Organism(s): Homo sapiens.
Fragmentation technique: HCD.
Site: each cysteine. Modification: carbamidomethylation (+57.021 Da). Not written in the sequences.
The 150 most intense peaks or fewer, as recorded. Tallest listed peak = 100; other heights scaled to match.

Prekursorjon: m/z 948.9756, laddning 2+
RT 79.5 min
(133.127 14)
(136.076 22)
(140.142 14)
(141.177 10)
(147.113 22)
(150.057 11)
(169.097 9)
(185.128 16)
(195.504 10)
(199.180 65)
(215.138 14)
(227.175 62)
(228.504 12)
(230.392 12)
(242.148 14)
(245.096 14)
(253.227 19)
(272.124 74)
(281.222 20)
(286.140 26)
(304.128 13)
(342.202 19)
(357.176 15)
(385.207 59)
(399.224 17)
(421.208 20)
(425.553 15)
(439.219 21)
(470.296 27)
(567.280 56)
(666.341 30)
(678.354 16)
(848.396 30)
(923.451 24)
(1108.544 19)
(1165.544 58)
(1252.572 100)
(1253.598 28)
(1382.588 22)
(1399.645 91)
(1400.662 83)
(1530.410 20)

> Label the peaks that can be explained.
- y1, 147.113
- y3, 439.219
- y4, 567.280
- y5, 666.341
- y7, 923.451
- y9, 1108.544
- y10, 1165.544
- y11, 1252.572
- y12, 1399.645
- b2, 227.175
- b3, 342.202
- b4, 399.224
- y3-H2O, 421.208
- a2, 199.180
- int(DGV), 272.124
- int(LDG), 286.140
- int(EQV), 357.176
- int(LDGV), 385.207
- Y immonium, 136.076

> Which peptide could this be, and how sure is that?
  ILDGVFSGNAEQVQEYK (prob. 99%)

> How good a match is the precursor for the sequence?
Calculated m/z 948.9705 implies an error of +5.3 ppm.

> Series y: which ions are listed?
y1, y3, y4, y5, y7, y9, y10, y11 and y12.

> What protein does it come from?
Phosphorylase b kinase regulatory subunit alpha, skeletal muscle isoform (PHKA1, P46020), residues 336 to 352.